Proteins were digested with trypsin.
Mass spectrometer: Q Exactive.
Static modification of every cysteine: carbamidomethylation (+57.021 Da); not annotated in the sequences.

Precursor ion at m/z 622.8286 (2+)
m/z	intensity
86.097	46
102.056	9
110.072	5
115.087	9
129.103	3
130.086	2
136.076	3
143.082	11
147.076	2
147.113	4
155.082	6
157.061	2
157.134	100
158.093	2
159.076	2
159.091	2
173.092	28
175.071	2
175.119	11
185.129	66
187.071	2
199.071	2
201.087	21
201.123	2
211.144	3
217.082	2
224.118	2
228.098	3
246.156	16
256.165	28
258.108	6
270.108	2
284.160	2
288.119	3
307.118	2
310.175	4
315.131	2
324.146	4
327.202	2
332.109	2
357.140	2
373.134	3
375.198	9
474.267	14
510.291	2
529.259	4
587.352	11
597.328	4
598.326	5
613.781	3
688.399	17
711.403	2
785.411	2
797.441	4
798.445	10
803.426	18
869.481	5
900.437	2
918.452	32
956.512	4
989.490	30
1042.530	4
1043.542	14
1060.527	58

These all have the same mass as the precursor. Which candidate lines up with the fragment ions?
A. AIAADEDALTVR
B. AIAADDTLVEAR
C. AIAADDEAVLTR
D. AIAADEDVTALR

Candidate B, AIAADDTLVEAR.

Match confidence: near certain
Fragment assignments: 86.10 -> Imm-L/I, 102.06 -> Imm-E, 115.09 -> AA-CO internal, 143.08 -> AA internal, 157.13 -> a2, 158.09 -> y1-NH3, 159.08 -> AD-CO internal, 175.12 -> y1, 185.13 -> b2, 187.07 -> AD internal, 199.07 -> DT-H2O internal, 217.08 -> DT internal, 246.16 -> y2, 256.17 -> b3, 258.11 -> AAD internal, 327.20 -> b4, 332.11 -> DDT internal, 373.13 -> AADD internal, 375.20 -> y3, 474.27 -> y4, 587.35 -> y5, 688.40 -> y6, 785.41 -> y7-H2O, 803.43 -> y7, 900.44 -> y8-H2O, 918.45 -> y8, 989.49 -> y9, 1060.53 -> y10
Probable second peptide in the scan: AESSASISSLYK, 2+, precursor 621.81. Ions: 147.11 -> y1, 201.09 -> b2, 288.12 -> b3, 310.18 -> y2, 510.29 -> y4, 597.33 -> y5, 797.44 -> y7